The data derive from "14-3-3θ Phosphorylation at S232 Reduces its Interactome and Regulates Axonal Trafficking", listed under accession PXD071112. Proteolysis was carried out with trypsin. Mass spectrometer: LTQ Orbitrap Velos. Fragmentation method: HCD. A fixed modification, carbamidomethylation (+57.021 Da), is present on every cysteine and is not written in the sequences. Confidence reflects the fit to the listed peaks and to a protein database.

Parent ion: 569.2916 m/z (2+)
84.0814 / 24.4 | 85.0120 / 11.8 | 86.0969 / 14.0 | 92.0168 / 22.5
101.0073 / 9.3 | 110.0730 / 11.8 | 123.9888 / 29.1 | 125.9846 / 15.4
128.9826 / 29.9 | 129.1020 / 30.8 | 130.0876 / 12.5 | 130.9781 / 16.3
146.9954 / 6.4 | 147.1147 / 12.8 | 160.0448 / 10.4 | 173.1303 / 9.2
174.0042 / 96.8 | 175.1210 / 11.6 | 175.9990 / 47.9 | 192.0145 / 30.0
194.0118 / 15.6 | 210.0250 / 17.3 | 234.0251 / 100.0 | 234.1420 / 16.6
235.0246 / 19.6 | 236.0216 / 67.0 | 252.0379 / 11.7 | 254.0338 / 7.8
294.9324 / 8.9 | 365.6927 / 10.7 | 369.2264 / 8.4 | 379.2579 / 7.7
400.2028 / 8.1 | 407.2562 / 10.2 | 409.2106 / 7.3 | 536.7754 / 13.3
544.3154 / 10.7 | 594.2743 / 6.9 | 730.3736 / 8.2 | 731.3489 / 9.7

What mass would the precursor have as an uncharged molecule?
1136.569 Da, calculated as (m/z − 1.00728) × 2.

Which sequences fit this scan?
RHIHGESSSK - high, 99%

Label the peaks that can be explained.
* 147.11 = y1
* 234.14 = y2
* 594.27 = y6
* 731.35 = y7
* 407.26 = b3
* 544.32 = b4
* 730.37 = b6
* 365.69 = b6++
* 409.21 = b7++
* 129.10 = y1-H2O
* 130.09 = y1-NH3
* 400.20 = b7-H2O++
* 379.26 = a3
* 84.08 = immonium K-NH3
* 86.10 = immonium L/I
* 110.07 = immonium H

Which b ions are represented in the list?
b3, b4, b6 and b7.

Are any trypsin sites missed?
1 found, after R1.